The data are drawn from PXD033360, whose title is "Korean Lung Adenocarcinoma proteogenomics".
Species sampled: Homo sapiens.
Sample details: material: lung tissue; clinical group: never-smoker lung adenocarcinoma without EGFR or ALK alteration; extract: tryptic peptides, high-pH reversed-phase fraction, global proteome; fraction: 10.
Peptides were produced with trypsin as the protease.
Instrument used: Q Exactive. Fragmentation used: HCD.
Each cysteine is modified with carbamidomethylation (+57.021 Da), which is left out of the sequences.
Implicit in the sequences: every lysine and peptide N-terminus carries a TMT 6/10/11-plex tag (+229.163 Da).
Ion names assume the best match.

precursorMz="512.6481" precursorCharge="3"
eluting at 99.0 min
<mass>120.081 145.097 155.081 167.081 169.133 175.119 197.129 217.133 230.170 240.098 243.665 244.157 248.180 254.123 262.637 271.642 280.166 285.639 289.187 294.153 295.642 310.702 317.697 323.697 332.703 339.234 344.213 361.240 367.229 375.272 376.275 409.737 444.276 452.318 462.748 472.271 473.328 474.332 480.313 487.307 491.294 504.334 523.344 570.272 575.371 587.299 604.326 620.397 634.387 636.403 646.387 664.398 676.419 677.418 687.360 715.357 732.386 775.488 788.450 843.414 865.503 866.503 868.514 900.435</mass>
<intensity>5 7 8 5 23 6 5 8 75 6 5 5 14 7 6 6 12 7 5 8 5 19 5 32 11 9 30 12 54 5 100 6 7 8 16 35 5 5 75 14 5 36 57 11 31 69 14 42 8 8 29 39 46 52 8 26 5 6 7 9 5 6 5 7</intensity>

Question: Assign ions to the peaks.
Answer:
  376.28 y_1
  775.49 y_5
  367.23 b_1
  480.31 b_2
  289.19 b_3++
  664.40 b_4
  332.70 b_4++
  646.39 b_4-H2O
  323.70 b_4-H2O++
  339.23 a_1
  452.32 a_2
  636.40 a_4
  230.17 intact tag

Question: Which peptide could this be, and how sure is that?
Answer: {"HLPSPQLGTK": "98%"}